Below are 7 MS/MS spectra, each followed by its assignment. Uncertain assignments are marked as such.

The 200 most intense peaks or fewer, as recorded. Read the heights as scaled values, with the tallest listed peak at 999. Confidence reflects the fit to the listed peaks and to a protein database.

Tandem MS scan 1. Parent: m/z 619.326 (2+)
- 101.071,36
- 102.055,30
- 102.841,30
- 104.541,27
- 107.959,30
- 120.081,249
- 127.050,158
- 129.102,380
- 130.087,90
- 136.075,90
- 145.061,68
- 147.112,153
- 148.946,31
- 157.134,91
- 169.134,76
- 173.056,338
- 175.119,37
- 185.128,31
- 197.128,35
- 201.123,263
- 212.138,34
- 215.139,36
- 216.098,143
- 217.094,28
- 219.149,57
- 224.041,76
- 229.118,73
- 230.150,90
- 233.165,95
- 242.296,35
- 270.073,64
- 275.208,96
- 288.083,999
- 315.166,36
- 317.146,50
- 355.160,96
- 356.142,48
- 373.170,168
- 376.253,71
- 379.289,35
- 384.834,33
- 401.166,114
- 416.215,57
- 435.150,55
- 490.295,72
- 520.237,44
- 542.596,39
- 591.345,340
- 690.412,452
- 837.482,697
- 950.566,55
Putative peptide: GDDLFVTNTKK, probability 99%
PTMs: none
Observed mass: 1236.637 Da
Annotated peaks: 120.081: immonium F, 129.102: y1-H2O+, 130.087: y1-NH3+, 145.061: a2+, 147.112: y1+, 173.056: b2+, 201.123: internal-VT, 212.138: internal-TK-H2O, 216.098: internal-TN, 229.118: internal-DL, 230.150: internal-TK, 270.073: b3-H2O+, 275.208: y2+, 288.083: b3+, 315.166: internal-VTN, 317.146: internal-TNT, 373.170: a4+, 376.253: y3+, 401.166: b4+, 416.215: internal-VTNT, 490.295: y4+, 591.345: y5+, 690.412: y6+, 837.482: y7+, 950.566: y8+

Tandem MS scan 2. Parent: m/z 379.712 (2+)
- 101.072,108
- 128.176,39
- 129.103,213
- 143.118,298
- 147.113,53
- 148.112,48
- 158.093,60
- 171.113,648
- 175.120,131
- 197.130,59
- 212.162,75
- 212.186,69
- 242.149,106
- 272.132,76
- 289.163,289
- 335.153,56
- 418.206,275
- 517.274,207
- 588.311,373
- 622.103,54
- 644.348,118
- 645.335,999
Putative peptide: LGAVQ(deam)NR, probability 95%
PTMs: deamidation on Q5
Observed mass: 757.409 Da
Annotated peaks: 143.118: a2+, 158.093: y1-NH3+, 171.113: b2+, 175.120: y1+, 242.149: b3+, 272.132: y2-NH3+, 289.163: y2+, 418.206: y3+, 517.274: y4+, 588.311: y5+, 645.335: y6+

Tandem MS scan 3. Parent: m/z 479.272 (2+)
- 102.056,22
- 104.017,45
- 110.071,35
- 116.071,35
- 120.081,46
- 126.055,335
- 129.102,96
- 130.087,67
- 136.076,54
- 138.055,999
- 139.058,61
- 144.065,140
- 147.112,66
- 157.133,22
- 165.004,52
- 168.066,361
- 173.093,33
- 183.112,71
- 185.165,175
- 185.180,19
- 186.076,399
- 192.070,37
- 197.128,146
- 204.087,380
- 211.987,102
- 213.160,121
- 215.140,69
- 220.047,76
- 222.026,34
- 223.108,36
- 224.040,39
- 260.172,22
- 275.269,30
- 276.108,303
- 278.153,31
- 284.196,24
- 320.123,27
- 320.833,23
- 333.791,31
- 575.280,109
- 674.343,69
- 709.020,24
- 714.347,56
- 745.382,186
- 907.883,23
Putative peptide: VLAVGEEAR(me), probability 15%; alternatively VLAVGE(me)EAR, probability 10%; alternatively VLAVGEE(me)AR, probability 10%
The fragments leave the site open.
Observed mass: 956.529 Da
Annotated peaks (top candidate): 102.056: immonium E, 185.165: a2+, 213.160: b2+, 260.172: y2+, 284.196: b3+, 575.280: y5+, 674.343: y6+, 745.382: y7+

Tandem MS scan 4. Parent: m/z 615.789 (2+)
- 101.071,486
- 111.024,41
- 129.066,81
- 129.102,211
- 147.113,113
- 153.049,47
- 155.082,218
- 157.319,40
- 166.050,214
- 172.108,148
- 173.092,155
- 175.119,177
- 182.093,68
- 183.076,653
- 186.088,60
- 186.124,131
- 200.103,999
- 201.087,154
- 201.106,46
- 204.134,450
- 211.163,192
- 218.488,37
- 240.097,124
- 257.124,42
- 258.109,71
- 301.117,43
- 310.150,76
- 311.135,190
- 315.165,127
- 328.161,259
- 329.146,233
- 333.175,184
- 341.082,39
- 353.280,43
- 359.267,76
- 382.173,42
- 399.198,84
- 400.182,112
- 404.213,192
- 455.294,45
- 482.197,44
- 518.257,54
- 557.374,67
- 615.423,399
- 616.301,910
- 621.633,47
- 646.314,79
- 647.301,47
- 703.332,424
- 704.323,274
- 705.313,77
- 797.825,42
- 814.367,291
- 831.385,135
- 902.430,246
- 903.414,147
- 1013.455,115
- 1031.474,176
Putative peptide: AQQ(deam)AQGGANAEGK, probability 90%
PTMs: deamidation on Q3
Observed mass: 1229.563 Da
Annotated peaks: 101.071: immonium Q, 129.066: internal-GA, 129.102: y1-H2O+, 147.113: y1+, 172.108: a2+, 173.092: internal-Q(deam)A-CO, 182.093: b2-H2O+, 183.076: b2-NH3+, 186.088: internal-QG, 186.124: y2-H2O+, 200.103: b2+, 201.087: internal-Q(deam)A, 201.106: b2+ iso1, 204.134: y2+, 257.124: internal-AQG, 258.109: internal-QQ(deam), 311.135: b3-H2O+, 315.165: y3-H2O+, 329.146: b3+, 333.175: y3+, 382.173: b4-H2O+, 400.182: b4+, 404.213: y4+, 518.257: y5+, 646.314: y7+, 703.332: y8+, 814.367: y9-NH3+, 902.430: y10+, 1013.455: y11-H2O+, 1031.474: y11+

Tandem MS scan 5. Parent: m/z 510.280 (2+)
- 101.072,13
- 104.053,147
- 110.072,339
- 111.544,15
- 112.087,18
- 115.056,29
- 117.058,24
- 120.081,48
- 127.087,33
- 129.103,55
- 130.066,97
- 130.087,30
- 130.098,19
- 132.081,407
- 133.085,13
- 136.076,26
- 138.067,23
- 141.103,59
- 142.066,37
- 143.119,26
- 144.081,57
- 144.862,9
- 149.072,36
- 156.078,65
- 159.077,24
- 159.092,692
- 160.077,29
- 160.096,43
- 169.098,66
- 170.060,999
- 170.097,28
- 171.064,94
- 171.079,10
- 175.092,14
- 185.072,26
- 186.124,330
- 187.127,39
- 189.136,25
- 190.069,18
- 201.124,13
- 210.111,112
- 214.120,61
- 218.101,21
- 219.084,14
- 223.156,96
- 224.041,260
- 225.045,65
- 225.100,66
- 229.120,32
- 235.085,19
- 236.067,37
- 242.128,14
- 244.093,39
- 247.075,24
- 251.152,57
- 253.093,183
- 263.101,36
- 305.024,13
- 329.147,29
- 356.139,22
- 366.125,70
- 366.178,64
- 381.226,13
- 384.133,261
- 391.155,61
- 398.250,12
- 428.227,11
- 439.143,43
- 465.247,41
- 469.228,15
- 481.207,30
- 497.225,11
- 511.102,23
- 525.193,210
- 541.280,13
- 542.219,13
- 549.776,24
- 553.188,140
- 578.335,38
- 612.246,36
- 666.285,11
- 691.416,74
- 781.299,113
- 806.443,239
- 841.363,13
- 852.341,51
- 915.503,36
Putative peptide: NVDLIFER(me), probability 20%; alternatively NVDLIFE(me)R, probability 20%
The fragments leave the site open.
Observed mass: 1018.545 Da
Annotated peaks (top candidate): 120.081: immonium F, 186.124: a2+, 187.127: a2+ iso1, 189.136: y1+, 214.120: b2+, 329.147: b3+, 465.247: y3+, 578.335: y4+, 691.416: y5+, 806.443: y6+

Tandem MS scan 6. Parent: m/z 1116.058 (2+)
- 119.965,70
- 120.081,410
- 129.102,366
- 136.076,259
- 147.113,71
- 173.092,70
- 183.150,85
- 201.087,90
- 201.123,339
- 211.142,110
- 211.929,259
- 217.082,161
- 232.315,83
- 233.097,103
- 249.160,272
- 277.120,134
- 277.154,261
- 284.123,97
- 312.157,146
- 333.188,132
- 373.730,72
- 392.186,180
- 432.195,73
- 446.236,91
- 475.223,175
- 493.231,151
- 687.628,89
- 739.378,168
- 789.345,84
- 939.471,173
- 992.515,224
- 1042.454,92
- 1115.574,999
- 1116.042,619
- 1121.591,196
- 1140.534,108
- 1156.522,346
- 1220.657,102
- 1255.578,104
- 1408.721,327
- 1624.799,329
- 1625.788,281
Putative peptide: YLDTLSEGMVMQMRPIFAK selected as M+1, probability 90%
PTMs: none
Observed mass: 2230.101 Da (M+1 peak)
Annotated peaks: 120.081: immonium F, 129.102: y1-H2O+, 136.076: immonium Y, 147.113: y1+, 183.150: internal-PI-CO, 201.123: y2-NH3+, 211.142: internal-PI, 217.082: internal-DT, 249.160: a2+, 277.154: b2+, 392.186: b3+, 475.223: b4-H2O+, 493.231: b4+, 1121.591: y9+, 1220.657: y10+, 1408.721: y12+, 1624.799: y14+

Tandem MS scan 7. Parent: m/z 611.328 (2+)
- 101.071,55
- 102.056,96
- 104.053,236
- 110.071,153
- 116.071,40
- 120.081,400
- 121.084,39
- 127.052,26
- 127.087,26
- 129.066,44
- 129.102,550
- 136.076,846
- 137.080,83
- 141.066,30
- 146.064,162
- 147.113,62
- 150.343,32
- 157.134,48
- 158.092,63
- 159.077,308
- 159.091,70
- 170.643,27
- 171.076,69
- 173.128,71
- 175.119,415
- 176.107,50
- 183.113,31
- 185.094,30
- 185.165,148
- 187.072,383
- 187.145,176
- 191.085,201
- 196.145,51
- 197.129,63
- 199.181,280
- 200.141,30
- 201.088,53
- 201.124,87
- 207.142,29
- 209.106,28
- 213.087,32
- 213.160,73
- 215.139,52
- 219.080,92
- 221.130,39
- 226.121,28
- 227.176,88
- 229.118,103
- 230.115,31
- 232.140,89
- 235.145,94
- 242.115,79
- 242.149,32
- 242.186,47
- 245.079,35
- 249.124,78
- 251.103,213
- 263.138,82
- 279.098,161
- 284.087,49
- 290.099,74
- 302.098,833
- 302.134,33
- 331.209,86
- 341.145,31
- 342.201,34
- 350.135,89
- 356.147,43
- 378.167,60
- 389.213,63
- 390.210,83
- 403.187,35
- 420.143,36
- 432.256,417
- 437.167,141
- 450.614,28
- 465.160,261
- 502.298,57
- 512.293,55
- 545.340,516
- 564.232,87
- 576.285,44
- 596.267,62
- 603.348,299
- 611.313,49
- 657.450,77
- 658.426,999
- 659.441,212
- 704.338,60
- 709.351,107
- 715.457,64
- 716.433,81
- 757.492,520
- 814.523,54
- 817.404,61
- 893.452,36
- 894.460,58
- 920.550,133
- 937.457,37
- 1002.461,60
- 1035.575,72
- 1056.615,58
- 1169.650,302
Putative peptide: DADYVLITVGR, probability 99%
PTMs: none
Observed mass: 1220.641 Da
Annotated peaks: 136.076: immonium Y, 137.080: immonium Y iso1, 158.092: y1-NH3+, 159.077: a2+, 173.128: internal-TV-CO, 175.119: y1+, 183.113: internal-TV-H2O, 185.165: internal-VL-CO, 187.072: b2+, 187.145: internal-IT-CO, 197.129: internal-IT-H2O, 199.181: internal-LI-CO, 201.124: internal-TV, 213.160: internal-VL, 215.139: internal-IT, 227.176: internal-LI, 232.140: y2+, 235.145: internal-YV-CO, 251.103: internal-DY-CO, 263.138: internal-YV, 279.098: internal-DY, 284.087: b3-H2O+, 302.098: b3+, 331.209: y3+, 350.135: internal-ADY, 378.167: internal-DYV, 432.256: y4+, 437.167: a4+, 465.160: b4+, 545.340: y5+, 564.232: b5+, 658.426: y6+, 757.492: y7+, 920.550: y8+, 1035.575: y9+

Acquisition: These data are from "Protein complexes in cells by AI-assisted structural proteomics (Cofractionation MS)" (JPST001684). Species sampled: Bacillus subtilis subsp. subtilis str. 168. The protease used was trypsin. Instrument | Q Exactive.